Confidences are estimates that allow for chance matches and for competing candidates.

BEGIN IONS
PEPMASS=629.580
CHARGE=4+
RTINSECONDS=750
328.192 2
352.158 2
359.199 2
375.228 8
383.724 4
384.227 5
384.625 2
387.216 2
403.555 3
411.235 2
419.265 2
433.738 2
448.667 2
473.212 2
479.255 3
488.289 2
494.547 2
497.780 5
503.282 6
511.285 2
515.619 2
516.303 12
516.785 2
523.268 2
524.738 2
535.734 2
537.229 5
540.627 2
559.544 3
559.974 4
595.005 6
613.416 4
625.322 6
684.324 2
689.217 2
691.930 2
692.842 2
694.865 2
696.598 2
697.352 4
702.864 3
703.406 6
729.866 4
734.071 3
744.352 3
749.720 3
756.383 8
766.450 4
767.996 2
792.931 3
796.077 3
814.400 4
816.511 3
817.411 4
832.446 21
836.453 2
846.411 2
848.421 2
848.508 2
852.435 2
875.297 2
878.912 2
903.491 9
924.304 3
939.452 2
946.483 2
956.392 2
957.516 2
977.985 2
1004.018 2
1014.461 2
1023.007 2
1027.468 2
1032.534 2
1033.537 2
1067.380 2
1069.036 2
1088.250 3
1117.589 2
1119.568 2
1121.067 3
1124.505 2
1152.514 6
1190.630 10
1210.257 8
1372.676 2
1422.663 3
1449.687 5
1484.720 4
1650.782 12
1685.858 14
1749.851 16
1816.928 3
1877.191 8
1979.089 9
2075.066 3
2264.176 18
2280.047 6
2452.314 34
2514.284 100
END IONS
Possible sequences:
1) HIKASTKVEVDM(+15.99)EKAESLQVTR, 99%
Molecular formula: C106H183N31O37S
Monoisotopic mass: 2514.3112 Da
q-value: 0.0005
Measured neutral mass: 2514.291 Da
Residues the ladder does not order: H1-K3, S5-T6, M12-E13, S17-L18, V20-R22
Matched peaks: y3 375.23 | b7++ 383.72 | b11+++ 403.56 | b9++ 497.78 | y4 503.28 | y9++ 516.30 | precursor-NH3++++ 625.32 | y12-H2O++ 702.86 | y6 703.41 | b7 766.45 | y14-NH3++ 817.41 | y7 832.45 | b8-NH3 848.51 | y8 903.49 | y16++ 939.45 | y18++ 1033.54 | y19++ 1069.04 | b11-H2O 1190.63 | y12 1422.66 | b13 1484.72 | y14 1650.78 | y15-CH4SO 1685.86 | y15 1749.85

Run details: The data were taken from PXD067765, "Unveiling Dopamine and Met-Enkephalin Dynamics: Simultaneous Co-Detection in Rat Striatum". Organism of origin: Rattus norvegicus. The peptides were analyzed without enzymatic digestion. Note that the instrument was timsTOF Pro 2.